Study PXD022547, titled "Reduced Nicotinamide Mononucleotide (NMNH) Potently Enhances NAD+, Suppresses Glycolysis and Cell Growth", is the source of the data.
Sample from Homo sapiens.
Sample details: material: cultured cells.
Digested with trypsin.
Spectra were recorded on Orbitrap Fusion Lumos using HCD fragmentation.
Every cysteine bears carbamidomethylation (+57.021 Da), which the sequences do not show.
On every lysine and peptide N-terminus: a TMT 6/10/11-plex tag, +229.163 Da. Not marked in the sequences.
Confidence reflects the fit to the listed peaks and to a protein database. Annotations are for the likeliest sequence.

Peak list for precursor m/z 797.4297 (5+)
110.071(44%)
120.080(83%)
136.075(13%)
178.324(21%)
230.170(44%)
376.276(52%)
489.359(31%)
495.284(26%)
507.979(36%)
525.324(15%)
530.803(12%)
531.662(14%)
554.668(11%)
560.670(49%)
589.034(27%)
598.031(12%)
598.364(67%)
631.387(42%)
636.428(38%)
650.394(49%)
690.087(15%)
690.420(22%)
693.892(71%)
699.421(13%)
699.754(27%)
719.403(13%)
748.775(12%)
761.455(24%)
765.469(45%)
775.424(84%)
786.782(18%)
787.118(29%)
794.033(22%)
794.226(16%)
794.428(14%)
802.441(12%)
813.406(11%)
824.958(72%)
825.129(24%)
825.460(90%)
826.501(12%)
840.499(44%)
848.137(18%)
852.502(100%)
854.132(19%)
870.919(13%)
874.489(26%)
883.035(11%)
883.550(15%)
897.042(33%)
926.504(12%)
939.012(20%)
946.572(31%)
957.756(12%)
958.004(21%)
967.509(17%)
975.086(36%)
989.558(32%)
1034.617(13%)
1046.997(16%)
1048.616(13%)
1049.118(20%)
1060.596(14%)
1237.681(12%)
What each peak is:
mz,ion
376.276,y1 +K
489.359,y2 +L
636.428,y3 +F
765.469,y4 +E
852.502,y5 +S
989.558,y6 +H
495.284,y6++
1060.596,y7 +A
530.803,y7++
813.406,y12++
870.919,y13++ +D
525.324,b5++
507.979,b7+++ +KD
531.662,b8+++ +A
840.499,b9++ +S
560.670,b9+++
897.042,b10++ +I
598.364,b10+++
946.572,b11++ +V
631.387,b11+++
975.086,b12++ +G
650.394,b12+++
1048.616,b13++ +F
699.421,b13+++
786.782,b15+++ +FD
825.129,b16+++ +D
854.132,b17+++ +S
794.033,precursor-NH3^5
110.071,imm. H
120.080,imm. F
230.170,intact tag
699.754,b13+++ M+1
787.118,b15+++ M+1
794.226,precursor-NH3^5 M+1
794.428,precursor-NH3^5 M+2
1049.118,b13++ M+1
Best hit: KFISDKDASIVGFFDDSFSEAHSEFLK (99%)
Chemical formula: C173[13C]16H284N36[15N]4O53
Precursor mass error: -1.4 ppm
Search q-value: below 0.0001
Source protein: Protein disulfide-isomerase A3 (PDIA3, P30101)
Protein positions: 147-173
Neutral mass: 3982.112 Da